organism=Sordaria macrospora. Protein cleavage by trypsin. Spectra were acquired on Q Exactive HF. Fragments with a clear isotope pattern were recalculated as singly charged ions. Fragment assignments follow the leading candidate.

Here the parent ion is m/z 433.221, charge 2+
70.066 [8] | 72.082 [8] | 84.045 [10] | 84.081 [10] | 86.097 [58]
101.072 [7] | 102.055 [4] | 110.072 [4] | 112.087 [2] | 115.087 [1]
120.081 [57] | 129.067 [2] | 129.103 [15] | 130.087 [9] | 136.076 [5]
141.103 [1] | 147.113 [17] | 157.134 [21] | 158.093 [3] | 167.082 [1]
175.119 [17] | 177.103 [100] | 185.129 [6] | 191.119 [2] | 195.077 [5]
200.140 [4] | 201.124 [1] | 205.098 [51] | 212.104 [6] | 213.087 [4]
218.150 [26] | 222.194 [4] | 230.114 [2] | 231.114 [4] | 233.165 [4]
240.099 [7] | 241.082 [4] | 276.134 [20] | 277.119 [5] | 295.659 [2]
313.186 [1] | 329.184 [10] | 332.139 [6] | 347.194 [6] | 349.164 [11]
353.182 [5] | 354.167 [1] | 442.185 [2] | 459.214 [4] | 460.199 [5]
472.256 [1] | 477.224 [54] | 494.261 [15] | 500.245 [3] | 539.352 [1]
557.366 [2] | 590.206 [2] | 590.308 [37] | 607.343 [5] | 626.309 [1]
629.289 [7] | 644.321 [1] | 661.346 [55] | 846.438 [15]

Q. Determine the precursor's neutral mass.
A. (m/z − 1.00728) × 2 = 864.427 Da.

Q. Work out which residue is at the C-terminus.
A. Arginine, i.e. R.

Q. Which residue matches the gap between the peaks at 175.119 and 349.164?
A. A residue mass of 174.046, that of cysteine (C) with propionamide, matches the observed gap of 174.045.

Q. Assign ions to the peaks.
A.
177.103,a2
86.097,imm L/I
120.081,imm F
661.346,y5
477.224,y3
205.098,b2
590.308,y4
157.134,internal-AI-CO
276.134,b3
175.119,y1
349.164,y2
84.045,imm Q-NH3
101.072,imm Q
185.129,internal-AI
332.139,y2-NH3
460.199,y3-NH3
459.214,y3-H2O
158.093,y1-NH3
295.659,y4++
112.087,imm R-NH3
644.321,y5-NH3
313.186,internal-AIQ

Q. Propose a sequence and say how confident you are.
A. GFAIQC(pam)R (confidence 0.90)

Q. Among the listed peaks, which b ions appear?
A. b2 and b3.

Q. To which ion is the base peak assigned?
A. m/z 177.103 represents a2, namely the first 2 residues (GF), charge 1+, minus CO.

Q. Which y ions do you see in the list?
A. y1, y2, y3, y4 and y5.